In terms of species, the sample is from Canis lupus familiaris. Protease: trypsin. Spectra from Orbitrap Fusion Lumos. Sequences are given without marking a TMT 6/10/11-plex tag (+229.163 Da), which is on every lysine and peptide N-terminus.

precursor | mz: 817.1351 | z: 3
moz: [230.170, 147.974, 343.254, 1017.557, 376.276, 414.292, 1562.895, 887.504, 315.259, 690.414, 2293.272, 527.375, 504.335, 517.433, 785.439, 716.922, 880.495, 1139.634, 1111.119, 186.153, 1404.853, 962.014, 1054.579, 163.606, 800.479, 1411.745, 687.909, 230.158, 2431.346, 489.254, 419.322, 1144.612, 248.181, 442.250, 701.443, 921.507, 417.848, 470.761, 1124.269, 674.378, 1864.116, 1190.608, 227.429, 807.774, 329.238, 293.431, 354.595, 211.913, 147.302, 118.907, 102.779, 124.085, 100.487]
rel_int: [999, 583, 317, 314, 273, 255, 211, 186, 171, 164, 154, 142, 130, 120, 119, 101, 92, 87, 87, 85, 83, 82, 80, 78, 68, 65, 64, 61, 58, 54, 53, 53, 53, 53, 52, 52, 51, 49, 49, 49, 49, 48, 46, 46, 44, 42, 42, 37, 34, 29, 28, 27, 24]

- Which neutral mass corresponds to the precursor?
  The expression (m/z − 1.00728) × 3 evaluates to 2448.383 Da.

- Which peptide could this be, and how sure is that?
  LALSSADTSKPTEWQK
Certainty: 0.99
Other candidates: none

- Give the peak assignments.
  intact tag: 230.17
b1: 343.25
y6: 1017.56
y1: 376.28
b2: 414.29
y9: 1562.90
b7: 887.50
a1: 315.26
y3: 690.41
b3: 527.38
y2: 504.34
b10^2+: 716.92
b13^2+: 880.50
y13^2+: 962.01
y7^2+: 687.91
b5: 701.44